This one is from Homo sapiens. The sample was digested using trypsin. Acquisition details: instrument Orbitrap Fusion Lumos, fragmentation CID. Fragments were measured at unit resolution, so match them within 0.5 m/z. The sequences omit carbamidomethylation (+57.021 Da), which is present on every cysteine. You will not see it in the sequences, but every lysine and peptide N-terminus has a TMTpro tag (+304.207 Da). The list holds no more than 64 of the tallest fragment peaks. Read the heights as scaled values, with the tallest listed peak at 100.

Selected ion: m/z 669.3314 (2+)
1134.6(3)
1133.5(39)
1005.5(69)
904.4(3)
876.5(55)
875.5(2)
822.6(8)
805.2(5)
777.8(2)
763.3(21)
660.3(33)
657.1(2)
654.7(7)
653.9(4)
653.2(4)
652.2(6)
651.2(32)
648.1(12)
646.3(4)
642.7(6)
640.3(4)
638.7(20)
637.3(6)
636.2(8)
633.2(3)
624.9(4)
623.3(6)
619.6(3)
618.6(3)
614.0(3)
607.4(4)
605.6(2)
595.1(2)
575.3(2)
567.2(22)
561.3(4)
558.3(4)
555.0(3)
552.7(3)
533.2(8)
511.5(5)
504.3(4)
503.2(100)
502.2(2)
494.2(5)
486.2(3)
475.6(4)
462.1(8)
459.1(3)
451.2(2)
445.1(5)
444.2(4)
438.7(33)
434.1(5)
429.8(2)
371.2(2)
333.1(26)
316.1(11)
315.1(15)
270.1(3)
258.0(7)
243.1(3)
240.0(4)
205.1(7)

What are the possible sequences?
EVDDLEQW
Reliability: 0.99
Could also be: none found

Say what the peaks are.
- y1, 205.1
- y2, 333.1
- y3, 462.1
- y4, 575.3
- y6, 805.2
- y7, 904.4
- b2, 533.2
- b3, 648.1
- b4, 763.3
- b5, 876.5
- b6, 1005.5
- b7, 1133.5
- y2-H2O, 315.1
- y3-H2O, 444.2
- y3-NH3, 445.1
- parent-H2O++, 660.3
- b7 M+1, 1134.6